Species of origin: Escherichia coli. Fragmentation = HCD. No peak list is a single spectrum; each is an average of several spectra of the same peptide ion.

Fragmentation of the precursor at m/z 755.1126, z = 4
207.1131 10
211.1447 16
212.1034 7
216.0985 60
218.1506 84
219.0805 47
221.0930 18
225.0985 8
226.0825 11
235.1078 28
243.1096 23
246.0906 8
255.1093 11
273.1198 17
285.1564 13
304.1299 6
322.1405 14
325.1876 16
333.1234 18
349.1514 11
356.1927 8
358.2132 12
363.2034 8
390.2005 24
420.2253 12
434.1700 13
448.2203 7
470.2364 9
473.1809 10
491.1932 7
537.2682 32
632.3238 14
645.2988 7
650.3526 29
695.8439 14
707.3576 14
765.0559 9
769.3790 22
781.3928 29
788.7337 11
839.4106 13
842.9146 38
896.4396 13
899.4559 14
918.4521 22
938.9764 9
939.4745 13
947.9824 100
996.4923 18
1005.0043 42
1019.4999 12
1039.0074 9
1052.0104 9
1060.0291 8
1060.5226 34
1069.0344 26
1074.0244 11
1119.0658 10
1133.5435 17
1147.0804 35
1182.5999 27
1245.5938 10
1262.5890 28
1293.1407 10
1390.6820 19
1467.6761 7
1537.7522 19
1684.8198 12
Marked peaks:
207.1131,int YA-CO
211.1447,int PL
212.1034,int NP
216.0985,int NT
218.1506,y2
219.0805,b2
221.0930,int GY
235.1078,int YA
243.1096,int QN
246.0906,int MN
255.1093,int NTG-H2O
273.1198,int NTG
285.1564,int GVQ
304.1299,int TGY-H2O
322.1405,int TGY
325.1876,int NPL
333.1234,b3
349.1514,int GYAG
356.1927,int AGVQ
358.2132,int PLF
390.2005,y4
434.1700,b4
473.1809,b5-H2O
491.1932,b5
537.2682,y5
632.3238,y16+++
650.3526,y6
695.8439,y12++
765.0559,y20+++
769.3790,y13++
781.3928,y7
788.7337,y21+++
842.9146,y14++
899.4559,y15++
918.4521,y8
938.9764,y16-H2O++
939.4745,y16-NH3++
947.9824,y16++
996.4923,y17-NH3++
1005.0043,y17++
1019.4999,y9
1060.0291,y18-H2O++
1060.5226,y18-NH3++
1069.0344,y18++
1133.5435,y10
1147.0804,y20++
1182.5999,y21++
1262.5890,y11
1390.6820,y12
1537.7522,y13
1684.8198,y14
Interpretation: SMNTGYAGVQNPLFFKENTHMLFGDAK
Match confidence: near certain, 99%
Runners-up: none in contention
PTMs: none; Chemical formula: C135H201N35O40S2; Share of listed intensity explained: 87%; Backbone bonds with an ion: 22 of 26; Source protein: NAD(P) transhydrogenase subunit beta (pntB, P0AB67); Protein positions: 426-452; Residues whose order the peaks leave open: S1-M2, G8-V9, G24-D25, A26-K27